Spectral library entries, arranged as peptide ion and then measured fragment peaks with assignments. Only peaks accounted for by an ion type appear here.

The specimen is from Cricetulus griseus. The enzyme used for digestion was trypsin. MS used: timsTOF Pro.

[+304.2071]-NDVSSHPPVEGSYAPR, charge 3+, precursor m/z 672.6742
110.072  100 [immonium H]
136.075  50 [immonium Y]
326.180  6 [y3-NH3]
534.282  32 [b2]
605.351  8 [a3]
633.349  23 [b3]
650.327  11 [y6]
702.363  11 [b4-H2O]
720.392  25 [b4]
789.406  18 [b5-H2O]
790.395  8 [b5-NH3]
807.423  24 [b5]
878.447  7 [y8]
975.490  39 [y9]
1055.528  11 [y10-NH3]
1072.540  46 [y10]
Probability correct: 0.99

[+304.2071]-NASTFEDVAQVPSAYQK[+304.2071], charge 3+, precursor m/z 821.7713
102.055  2 [immonium E]
120.081  63 [immonium F]
136.077  10 [immonium Y]
157.099  8 [internal PS-CO]
185.093  8 [internal PS]
249.124  3 [internal TF]
392.147  6 [internal FED]
419.256  2 [b1]
451.321  7 [y1]
490.283  2 [y6-H2O²⁺]
493.193  6 [internal TFED]
559.313  4 [b3-H2O]
562.352  2 [y2-NH3]
577.326  10 [b3]
579.379  10 [y2]
660.362  13 [b4-H2O]
678.374  29 [b4]
742.436  15 [y3]
807.433  5 [b5-H2O]
813.471  2 [y4]
825.441  14 [b5]
900.507  5 [y5]
954.489  18 [b6]
979.566  6 [y6-H2O]
997.566  100 [y6]
1051.504  7 [b7-H2O]
1069.517  49 [b7]
1096.617  3 [y7]
1140.578  3 [a8]
1168.583  18 [b8]
1239.616  12 [b9]
1367.678  3 [b10]
1466.746  8 [b11]
Probability correct: 0.99